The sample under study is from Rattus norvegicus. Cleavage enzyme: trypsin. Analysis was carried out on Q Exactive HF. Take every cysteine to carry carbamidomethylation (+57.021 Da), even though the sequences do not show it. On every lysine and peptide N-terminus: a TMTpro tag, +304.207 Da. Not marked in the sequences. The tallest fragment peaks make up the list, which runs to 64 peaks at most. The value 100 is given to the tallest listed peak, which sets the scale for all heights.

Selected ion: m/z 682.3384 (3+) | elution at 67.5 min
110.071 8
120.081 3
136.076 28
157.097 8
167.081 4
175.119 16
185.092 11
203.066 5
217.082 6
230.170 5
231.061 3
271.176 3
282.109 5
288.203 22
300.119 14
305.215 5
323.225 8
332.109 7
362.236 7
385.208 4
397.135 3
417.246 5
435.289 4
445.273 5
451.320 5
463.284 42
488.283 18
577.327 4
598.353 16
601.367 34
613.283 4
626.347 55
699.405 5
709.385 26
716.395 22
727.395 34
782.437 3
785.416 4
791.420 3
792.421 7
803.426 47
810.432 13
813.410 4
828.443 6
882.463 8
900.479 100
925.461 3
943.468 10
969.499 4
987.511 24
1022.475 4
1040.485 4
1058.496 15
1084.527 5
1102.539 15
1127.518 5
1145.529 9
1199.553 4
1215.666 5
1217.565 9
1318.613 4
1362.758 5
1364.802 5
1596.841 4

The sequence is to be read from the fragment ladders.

Precursor at m/z 682.3384 and 3+, hence neutral mass 2043.993 Da.

y ladder, read from the C-terminal end, beginning with water plus a proton (19.018):
y1 175.119: +156.101 = R
y2 288.203: +113.084 = L/I
y3 417.246: +129.043 = E
y4 488.283: +71.037 = A
y5 601.367: +113.084 = L/I
y6 716.395: +115.028 = D
y7 803.426: +87.031 = S
y8 900.479: +97.053 = P
y9 987.511: +87.032 = S
y10 1102.539: +115.028 = D
y11 1217.565: +115.026 = D
y12 1318.613: +101.048 = T
Taking the last y ion from MH+ leaves 726.39 = unidentified residues

Reading the b ions from the N-terminus, with a proton (1.007) as the start:
b1 362.236: +361.229 = G with the terminal +304.21
b2 463.284: +101.048 = T
b3 626.347: +163.063 = Y
b4 727.395: +101.048 = T
b5 828.443: +101.048 = T
b6 943.468: +115.025 = D
b7 1058.496: +115.028 = D
b8 1145.529: +87.033 = S

We match the spectrum to GTYTTDDSPSDIAEIR, calculated mass 2043.992 Da. The mass differences alone cannot distinguish L from I.

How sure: confident
Fragment matches:
y8+ 900.479
b3+ 626.347
y7+ 803.426
b2+ 463.284
y5+ 601.367
b4+ 727.395
imm(Y) 136.076
b4-H2O+ 709.385
y9+ 987.511
y2+ 288.203
y6+ 716.395
y4+ 488.283
y1+ 175.119
a3+ 598.353
b7+ 1058.496
y10+ 1102.539
internal-DSP 300.119
b5-H2O+ 810.432
internal-SP 185.092
b6+ 943.468
y11+ 1217.565
b8+ 1145.529
internal-SP-CO 157.097
y8-H2O+ 882.463
b1+ 362.236
internal-TDD 332.109
b5+ 828.443
internal-TD 217.082
cleaved tag 305.215
b8-H2O+ 1127.518
b2-H2O+ 445.273
y10-H2O+ 1084.527
internal-DSP-H2O 282.109
internal-DS 203.066
a4+ 699.405
y3+ 417.246
a2+ 435.289
internal-SP-H2O 167.081
y12+ 1318.613
y7-H2O+ 785.416
y11-H2O+ 1199.553
b7-H2O+ 1040.485
y9-H2O+ 969.499
internal-PSDIAE 613.283
b6-H2O+ 925.461
internal-DD 231.061
y2-NH3+ 271.176